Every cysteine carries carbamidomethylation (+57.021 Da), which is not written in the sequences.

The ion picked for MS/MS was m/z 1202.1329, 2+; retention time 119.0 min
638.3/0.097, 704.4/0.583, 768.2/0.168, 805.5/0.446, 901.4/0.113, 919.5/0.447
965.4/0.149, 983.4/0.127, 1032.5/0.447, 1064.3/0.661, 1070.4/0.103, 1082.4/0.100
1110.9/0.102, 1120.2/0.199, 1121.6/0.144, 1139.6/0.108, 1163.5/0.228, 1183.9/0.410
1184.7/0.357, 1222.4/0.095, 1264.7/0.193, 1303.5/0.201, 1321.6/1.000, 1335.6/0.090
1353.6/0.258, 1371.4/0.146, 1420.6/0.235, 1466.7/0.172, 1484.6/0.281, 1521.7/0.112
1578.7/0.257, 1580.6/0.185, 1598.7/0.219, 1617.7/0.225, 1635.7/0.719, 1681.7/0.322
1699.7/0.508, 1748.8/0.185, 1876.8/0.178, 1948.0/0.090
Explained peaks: y6 = 704.4 | y7 +T = 805.5 | y8 +N = 919.5 | y9 +L = 1032.5 | y10 +M = 1163.5 | y11 +T = 1264.7 | y12 +G = 1321.6 | y13 +V = 1420.6 | y14 +T = 1521.7 | y15 +G = 1578.7 | y16 +G = 1635.7 | y17 +I = 1748.8 | y19 +GA = 1876.8 | y20 +A = 1948.0 | b8 = 768.2 | b11 +GGT = 983.4 | b12 +V = 1082.4 | b13 +G = 1139.6 | b15 +TM = 1371.4 | b16 +L = 1484.6 | b17 +N = 1598.7 | b18 +T = 1699.7 | y12-H2O = 1303.5 | y16-H2O = 1617.7 | b7-NH3 = 638.3 | b11-H2O = 965.4 | b12-H2O = 1064.3 | b13-H2O = 1121.6 | b14-H2O = 1222.4 | b15-H2O = 1353.6 | b16-H2O = 1466.7 | b17-H2O = 1580.6 | b18-H2O = 1681.7 | y8-H2O or y18-H2O++ = 901.4
Matches:
* NDLIAGAIGGTVGTMLNTPFDVVK, probability 99%
Molecular formula: C106H175N27O34S
Precursor mass error: -0.1 ppm
Explained intensity: 88%
Observed mass: 2402.251 Da
Order taken from the database: N1-I4, G6-A7, P19-K24

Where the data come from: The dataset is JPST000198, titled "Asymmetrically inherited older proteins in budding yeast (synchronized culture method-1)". Sample from Saccharomyces cerevisiae. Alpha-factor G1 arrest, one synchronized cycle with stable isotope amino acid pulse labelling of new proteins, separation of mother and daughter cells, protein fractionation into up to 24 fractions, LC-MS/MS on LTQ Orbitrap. Conditions of this sample: material: daughter cells; treatment: alpha-factor synchronization; time: one cell cycle after G1 release; fraction: fraction 3. Protein cleavage by trypsin. Instrument for these spectra: LTQ Orbitrap. Expect fragment mass errors of up to 0.5 m/z.